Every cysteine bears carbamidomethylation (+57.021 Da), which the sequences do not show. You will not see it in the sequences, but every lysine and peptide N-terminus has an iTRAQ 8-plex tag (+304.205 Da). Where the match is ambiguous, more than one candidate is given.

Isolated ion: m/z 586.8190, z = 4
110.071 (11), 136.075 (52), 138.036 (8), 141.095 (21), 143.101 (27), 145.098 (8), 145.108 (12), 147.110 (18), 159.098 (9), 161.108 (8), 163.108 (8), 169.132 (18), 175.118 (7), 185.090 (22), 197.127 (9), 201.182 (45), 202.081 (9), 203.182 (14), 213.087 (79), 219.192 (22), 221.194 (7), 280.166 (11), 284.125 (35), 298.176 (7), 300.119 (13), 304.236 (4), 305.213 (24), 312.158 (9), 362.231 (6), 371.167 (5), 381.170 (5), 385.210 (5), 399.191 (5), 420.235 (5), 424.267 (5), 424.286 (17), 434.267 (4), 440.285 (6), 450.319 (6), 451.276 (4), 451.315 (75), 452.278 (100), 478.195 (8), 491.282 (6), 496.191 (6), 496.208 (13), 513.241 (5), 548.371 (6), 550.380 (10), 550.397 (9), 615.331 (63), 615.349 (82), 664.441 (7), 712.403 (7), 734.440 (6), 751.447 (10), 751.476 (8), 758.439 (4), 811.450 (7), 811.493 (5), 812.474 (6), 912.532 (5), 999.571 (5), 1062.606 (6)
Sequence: FYPVTSPDAPDVSNVK (prob. 0.99)
Elemental formula: C93[13C]14H166N24[15N]2O32 | Theoretical neutral mass: 2343.2572 Da | Error: -4.4 ppm | Cleavages seen: 9 of 15 | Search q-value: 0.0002 | Protein's organism: Arachis hypogaea
Fragment annotation: 136.075 -> Imm-Y, 280.166 -> int. PVT-H2O, 284.125 -> int. PDA, 298.176 -> int. PVT, 300.119 -> int. SPD, 305.213 -> tag ion, 424.286 -> a1, 451.315 -> y1, 452.278 -> b1, 550.380 -> y2, 615.349 -> b2, 664.441 -> y3, 712.403 -> b3, 734.440 -> y4-NH3, 751.447 -> y4, 811.450 -> b4, 1062.606 -> y7

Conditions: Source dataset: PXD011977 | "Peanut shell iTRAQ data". The sample material stems from Arachis hypogaea. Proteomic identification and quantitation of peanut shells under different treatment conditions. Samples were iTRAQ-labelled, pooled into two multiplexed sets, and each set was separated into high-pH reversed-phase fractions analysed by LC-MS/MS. Conditions of this sample: run type: fraction series; material: shell; extract: high-pH reversed-phase peptide fraction; itraq channels: mixed treatment conditions. The digestion used trypsin. Instrument of acquisition: TripleTOF 5600.